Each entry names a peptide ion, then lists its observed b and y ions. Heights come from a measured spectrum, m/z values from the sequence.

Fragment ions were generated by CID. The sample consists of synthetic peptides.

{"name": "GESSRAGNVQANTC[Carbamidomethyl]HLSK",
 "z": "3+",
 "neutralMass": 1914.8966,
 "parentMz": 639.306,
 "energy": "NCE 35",
 "MZ": [187.071,234.145,242.648,259.122,274.103,322.663,323.151,347.229,361.135,373.187,380.173,429.707,430.208,465.727,484.288,493.736,517.237,529.255,529.756,579.290,586.276,588.274,644.318,645.295,664.822,700.341,716.815,745.366,759.338,785.345,841.887,858.406,859.409,885.403,930.446,986.465,1057.502,1058.505,1157.573,1171.545,1272.593,1432.623],
 "int": [3,9,1,1,2,2,1,11,1,5,4,32,32,14,19,20,12,32,32,16,12,13,11,9,2,7,5,33,48,29,60,49,91,46,100,21,12,27,1,4,1,1],
 "assignment": ["b2","y2","y4^2","b5^2","b3","y5^2","b7^2","y3","b4","y6^2","b8^2","b9^2","y7^2","y8^2","y4","b10^2","b5","b11^2","y9^2","y10^2","b12^2","b6","y5","b7","y12^2","y13^2","b14^2","y6","b8","b15^2","b16^2","b9","y7","b17^2","y8","b10","b11","y9","y10","b12","b13","b14"]}

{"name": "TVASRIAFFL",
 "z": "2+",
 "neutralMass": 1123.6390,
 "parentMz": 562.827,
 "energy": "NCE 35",
 "MZ": [201.123,258.150,272.160,279.170,359.193,383.734,423.745,426.239,427.250,462.769,497.276,497.279,512.303,515.294,610.360,628.378,699.415,766.461,846.483,853.493,924.530,993.552],
 "int": [15,1,3,57,1,1,4,62,11,10,62,62,1,8,6,16,100,2,83,7,73,13],
 "assignment": ["b2","b5^2","b3","y2","b4","y6^2","b8^2","y3","y7^2","y8^2","y4","b9^2","y9^2","b5","y5","b6","b7","y6","b8","y7","y8","b9"]}

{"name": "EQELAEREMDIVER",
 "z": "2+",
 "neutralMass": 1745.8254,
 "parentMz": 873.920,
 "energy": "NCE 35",
 "MZ": [258.108,304.162,387.151,403.230,446.216,493.233,500.235,516.314,524.266,558.753,571.272,588.788,616.267,624.306,631.341,672.809,680.848,700.315,745.369,762.381,786.864,809.399,856.416,891.424,985.458,1047.525,1116.499,1231.526,1247.605,1344.610,1443.678,1489.732,1572.721],
 "int": [1,2,2,4,2,1,2,100,9,2,2,2,2,2,5,1,14,2,3,8,3,28,51,5,3,3,4,87,1,6,5,1,16],
 "assignment": ["b2","y2","b3","y3","y7^2","b8^2","b4","y4","y8^2","b9^2","b5","y9^2","b10^2","y10^2","y5","b11^2","y11^2","b6","y12^2","y6","b13^2","y13^2","b7","y7","b8","y8","b9","b10","y10","b11","b12","y12","b13"]}

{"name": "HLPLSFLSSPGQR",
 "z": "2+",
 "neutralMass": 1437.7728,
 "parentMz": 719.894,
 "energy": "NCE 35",
 "MZ": [251.150,303.178,316.162,348.197,348.203,360.199,446.238,448.255,457.252,461.287,489.754,540.298,544.284,546.296,548.319,594.822,631.316,651.364,695.388,744.400,808.472,891.468,895.504,978.500,982.536,1079.588,1091.584,1136.610,1188.637,1264.668,1301.721],
 "int": [22,1,1,1,1,4,1,1,6,1,2,1,6,2,2,8,6,8,3,4,4,4,5,4,4,1,2,1,100,1,1],
 "assignment": ["b2","y2","y6^2","b6^2","b3","y3","y8^2","b8^2","y4","b4","y9^2","b10^2","y5","y10^2","b5","y11^2","y6","y12^2","b6","y7","b7","y8","b8","y9","b9","b10","y10","b11","y11","b12","y12"]}

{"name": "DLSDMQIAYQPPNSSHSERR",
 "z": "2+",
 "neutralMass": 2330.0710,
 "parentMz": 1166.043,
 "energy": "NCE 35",
 "MZ": [331.220,431.177,460.263,547.295,562.218,583.787,647.816,684.354,690.276,729.348,764.866,771.386,803.360,821.408,858.418,874.398,936.415,972.461,1000.936,1008.471,1037.461,1051.987,1069.513,1078.987,1262.572,1294.625,1457.688,1473.668,1641.809,1871.823],
 "int": [30,16,11,22,38,75,28,41,61,83,56,34,60,100,70,68,55,6,46,72,74,79,28,28,10,34,13,2,3,1],
 "assignment": ["y2","b4","y3","y4","b5","y10^2","y11^2","y5","b6","y12^2","y13^2","y6","b7","y14^2","y7","b8","b17^2","y8","b18^2","y17^2","b9","y18^2","y9","b19^2","b11","y11","y12","b13","y14","b17"]}

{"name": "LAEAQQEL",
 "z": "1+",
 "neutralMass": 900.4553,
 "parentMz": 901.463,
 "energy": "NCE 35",
 "MZ": [314.171,385.208,389.203,513.267,517.262,588.299,641.325,717.341,770.368,788.378],
 "int": [3,5,6,20,5,9,40,12,100,4],
 "assignment": ["b3","b4","y3","b5","y4","y5","b6","y6","b7","y7"]}

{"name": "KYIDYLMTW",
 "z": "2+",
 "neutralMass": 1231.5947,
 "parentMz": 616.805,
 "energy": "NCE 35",
 "MZ": [205.097,292.166,306.145,342.174,405.250,437.185,464.236,514.760,520.277,550.269,683.340,713.333,796.424,828.360,927.464,941.444,1028.512,1104.507],
 "int": [38,2,70,1,16,23,2,18,15,32,42,10,47,13,94,3,100,1],
 "assignment": ["y1","b2","y2","b5^2","b3","y3","b7^2","b8^2","b4","y4","b5","y5","b6","y6","b7","y7","b8","y8"]}

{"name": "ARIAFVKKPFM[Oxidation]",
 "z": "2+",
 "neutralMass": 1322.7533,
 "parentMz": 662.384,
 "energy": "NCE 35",
 "MZ": [228.146,280.171,313.122,341.230,383.220,410.174,412.267,457.800,492.273,506.327,538.269,559.335,579.861,666.364,765.433,786.498,912.501,914.593,983.538,1011.646,1096.622,1158.715],
 "int": [13,3,20,62,9,47,6,6,4,10,18,8,58,1,6,32,6,100,2,7,5,17],
 "assignment": ["b2","b5^2","y2","b3","y6^2","y3","b4","b8^2","y8^2","b9^2","y4","b5","b10^2","y5","y6","b7","y7","b8","y8","b9","y9","b10"]}

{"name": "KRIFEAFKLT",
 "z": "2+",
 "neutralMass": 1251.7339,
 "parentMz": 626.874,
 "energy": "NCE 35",
 "MZ": [233.150,285.203,290.179,361.245,373.221,398.287,428.234,446.756,484.776,508.313,510.803,545.356,562.827,567.345,579.350,674.398,708.393,745.436,855.461,892.504,968.545,1020.599,1124.646,1133.683],
 "int": [1,1,1,2,3,1,1,2,1,3,33,2,2,100,2,4,1,3,1,15,1,5,1,1],
 "assignment": ["y2","b2","y5^2","y3","b6^2","b3","y7^2","b7^2","y8^2","y4","b8^2","b4","y9^2","b9^2","y5","b5","y6","b6","y7","b7","y8","b8","y9","b9"]}

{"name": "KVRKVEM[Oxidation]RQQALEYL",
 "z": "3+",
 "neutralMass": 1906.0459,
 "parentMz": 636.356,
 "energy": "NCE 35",
 "MZ": [228.171,256.687,295.165,306.221,370.742,384.272,424.208,444.260,522.311,608.329,611.435,650.369,685.888,698.350,736.388,740.478,742.430,762.398,806.951,864.446,887.513,888.483,1020.547,1043.614,1167.583,1296.625],
 "int": [1,1,10,1,1,1,1,1,1,1,1,3,6,1,1,1,21,1,100,1,1,46,1,1,1,1],
 "assignment": ["b2","b4^2","y2","b5^2","b6^2","b3","y3","b7^2","b8^2","y5","b5","b10^2","b11^2","y11^2","y6","b6","b12^2","y12^2","b13^2","y7","b7","b14^2","y8","b8","y9","y10"]}

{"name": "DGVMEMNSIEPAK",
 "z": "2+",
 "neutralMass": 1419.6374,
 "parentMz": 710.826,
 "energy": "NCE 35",
 "MZ": [218.150,272.124,315.203,403.165,444.245,445.226,532.207,557.329,575.268,624.802,644.361,653.312,663.248,758.404,777.291,864.323,889.445,977.407,1018.487,1106.449,1149.528,1203.502,1248.596,1274.539],
 "int": [1,31,95,12,71,11,22,14,41,13,29,3,27,41,12,10,60,40,72,100,86,1,1,25],
 "assignment": ["y2","b3","y3","b4","y4","y8^2","b5","y5","y10^2","y11^2","y6","y12^2","b6","y7","b7","b8","y8","b9","y9","b10","y10","b11","y11","b12"]}

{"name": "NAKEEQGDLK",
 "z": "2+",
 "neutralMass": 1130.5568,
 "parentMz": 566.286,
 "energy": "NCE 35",
 "MZ": [186.087,260.197,314.182,345.177,375.224,379.177,432.245,436.691,443.225,473.746,493.233,509.264,560.304,572.267,689.346,700.326,757.348,818.389,872.374,946.484,985.458,1017.521],
 "int": [3,68,3,1,2,1,7,4,16,81,2,27,5,1,27,4,2,67,100,22,12,2],
 "assignment": ["b2","y2","b3","y6^2","y3","b7^2","y4","b8^2","b4","y8^2","b9^2","y9^2","y5","b5","y6","b6","b7","y7","b8","y8","b9","y9"]}

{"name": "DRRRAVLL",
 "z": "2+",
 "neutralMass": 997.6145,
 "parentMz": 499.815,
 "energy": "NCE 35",
 "MZ": [245.186,272.135,286.200,328.191,344.254,364.250,377.725,415.292,428.236,434.267,442.301,571.393,584.338,655.375,727.494,754.443,867.527,883.595],
 "int": [26,1,5,3,5,3,29,3,4,100,11,2,2,9,1,85,52,1],
 "assignment": ["y2","b2","y5^2","b5^2","y3","y6^2","b6^2","y4","b3","b7^2","y7^2","y5","b4","b5","y6","b6","b7","y7"]}

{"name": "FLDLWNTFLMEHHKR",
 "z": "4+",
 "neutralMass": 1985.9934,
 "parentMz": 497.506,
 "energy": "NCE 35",
 "MZ": [147.429,175.119,220.640,236.130,261.160,279.810,289.169,303.214,317.504,353.691,366.527,376.187,400.210,419.211,438.224,440.273,475.753,489.271,537.945,549.287,562.270,576.288,577.332,599.811,656.833,675.350,706.374,749.872,789.393,806.414,842.901,890.441,920.470,1037.509,1150.593],
 "int": [1,3,2,1,43,1,3,1,3,2,11,9,15,26,16,2,85,43,1,68,3,100,18,41,26,8,1,16,6,1,1,9,1,1,1],
 "assignment": ["y3^3","y1","y3^2","y5^3","b2","y6^3","y4^2","y2","y7^3","y5^2","y8^3","b3","y9^3","y6^2","y10^3","y3","y7^2","b4","y12^3","y8^2","b13^3","y13^3","y4","y9^2","y10^2","b5","y5","y11^2","b6","y12^2","b13^2","b7","y14^2","b8","b9"]}